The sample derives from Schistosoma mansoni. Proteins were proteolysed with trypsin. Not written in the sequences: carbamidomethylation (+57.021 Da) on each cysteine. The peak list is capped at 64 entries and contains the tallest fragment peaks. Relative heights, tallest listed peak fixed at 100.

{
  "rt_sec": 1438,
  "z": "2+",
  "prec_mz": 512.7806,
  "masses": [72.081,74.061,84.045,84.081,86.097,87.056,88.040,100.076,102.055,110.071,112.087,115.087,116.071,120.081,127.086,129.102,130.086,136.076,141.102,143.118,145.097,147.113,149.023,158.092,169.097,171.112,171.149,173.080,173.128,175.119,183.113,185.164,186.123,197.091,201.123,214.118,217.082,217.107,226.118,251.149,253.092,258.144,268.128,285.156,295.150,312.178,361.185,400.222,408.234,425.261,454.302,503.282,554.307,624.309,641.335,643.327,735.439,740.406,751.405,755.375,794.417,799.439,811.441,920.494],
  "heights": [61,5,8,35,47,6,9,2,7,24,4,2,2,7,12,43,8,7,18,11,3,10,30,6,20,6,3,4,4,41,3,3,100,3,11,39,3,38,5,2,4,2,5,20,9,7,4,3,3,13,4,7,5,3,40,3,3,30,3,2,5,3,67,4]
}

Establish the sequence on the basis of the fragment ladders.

The precursor m/z of 512.7806 at charge 2+ translates to a neutral mass of 1023.547 Da.

We read the y series from the C-terminus, starting from water plus a proton (19.018):
y1 175.119: +156.101 = R
y2 312.178: +137.059 = H
y3 425.261: +113.083 = L/I
y4 554.307: +129.046 = E
y5 641.335: +87.028 = S
y6 740.406: +99.071 = V
y7 811.441: +71.035 = A
How far from the last y ion to MH+? 213.11 = maybe G + R, or N + V; order not shown

From a start of one proton (1.007), the b ions read from the N-terminal end:
b2 214.118: +213.111 = maybe G + R, or N + V; order not shown
b3 285.156: +71.038 = A

Result: [213.111]AVSELHR, incomplete where a mass is shown. Leu and Ile weigh the same, so both are written L.

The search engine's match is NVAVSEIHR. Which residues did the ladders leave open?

213.111 = NV (calculated 213.111)
Calculated mass 1023.546 Da; observed 1023.547 Da.

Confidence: 0.99
Fragment ions: 72.08 is imm V; 84.05 is imm E-H2O; 86.10 is imm L/I; 87.06 is a1; 102.06 is imm E; 110.07 is imm H; 112.09 is imm R-NH3; 143.12 is int VA-CO; 158.09 is y1-NH3; 171.11 is int VA; 175.12 is y1; 186.12 is a2; 197.09 is b2-NH3; 214.12 is b2; 217.08 is int SE; 251.15 is int IH; 258.14 is int AVS; 268.13 is b3-NH3; 285.16 is b3; 295.15 is y2-NH3; 312.18 is y2; 408.23 is y3-NH3; 425.26 is y3; 554.31 is y4; 624.31 is y5-NH3; 641.34 is y5; 740.41 is y6; 794.42 is y7-NH3; 811.44 is y7